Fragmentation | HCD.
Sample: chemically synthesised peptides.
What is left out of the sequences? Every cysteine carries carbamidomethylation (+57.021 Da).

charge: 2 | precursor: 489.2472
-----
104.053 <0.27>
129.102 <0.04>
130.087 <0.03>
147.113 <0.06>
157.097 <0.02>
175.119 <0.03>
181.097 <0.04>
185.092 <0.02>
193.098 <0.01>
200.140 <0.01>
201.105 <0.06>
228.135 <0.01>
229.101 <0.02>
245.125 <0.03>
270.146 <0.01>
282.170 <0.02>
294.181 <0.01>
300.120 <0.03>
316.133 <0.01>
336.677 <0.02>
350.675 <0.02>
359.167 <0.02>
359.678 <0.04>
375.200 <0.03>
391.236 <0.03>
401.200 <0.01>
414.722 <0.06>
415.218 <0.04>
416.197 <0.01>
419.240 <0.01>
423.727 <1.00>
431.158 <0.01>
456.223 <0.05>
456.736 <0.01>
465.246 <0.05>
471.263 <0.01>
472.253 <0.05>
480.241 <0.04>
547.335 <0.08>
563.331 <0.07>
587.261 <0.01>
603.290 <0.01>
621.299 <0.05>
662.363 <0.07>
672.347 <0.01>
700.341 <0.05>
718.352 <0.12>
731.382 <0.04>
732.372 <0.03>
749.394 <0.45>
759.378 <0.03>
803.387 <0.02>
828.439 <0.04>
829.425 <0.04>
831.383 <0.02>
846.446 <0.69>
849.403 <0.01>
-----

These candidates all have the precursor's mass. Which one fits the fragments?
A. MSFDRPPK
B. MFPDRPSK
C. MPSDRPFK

C fits best. In terms of matched b and y ions, the counts are 5 for A, 5 for B and 15 for C.

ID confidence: very strong
Interpreted peaks:
  104.053 immonium M
  129.102 y1-H2O
  130.087 y1-NH3
  147.113 y1
  157.097 int(PS-CO)
  185.092 int(PS)
  201.105 a2
  229.101 b2
  294.181 y2
  300.120 int(PSD)
  316.133 b3
  359.167 int(SDR)
  375.200 y6(2+)
  391.236 y3
  414.722 y7-H2O(2+)
  415.218 y7-NH3(2+)
  416.197 b7(2+)
  423.727 y7(2+)
  431.158 b4
  456.223 int(PSDR)
  480.241 precursor-H2O(2+)
  547.335 y4
  587.261 b5
  662.363 y5
  700.341 int(PSDRPF)
  731.382 y6-H2O
  732.372 y6-NH3
  749.394 y6
  803.387 a7
  828.439 y7-H2O
  829.425 y7-NH3
  831.383 b7
  846.446 y7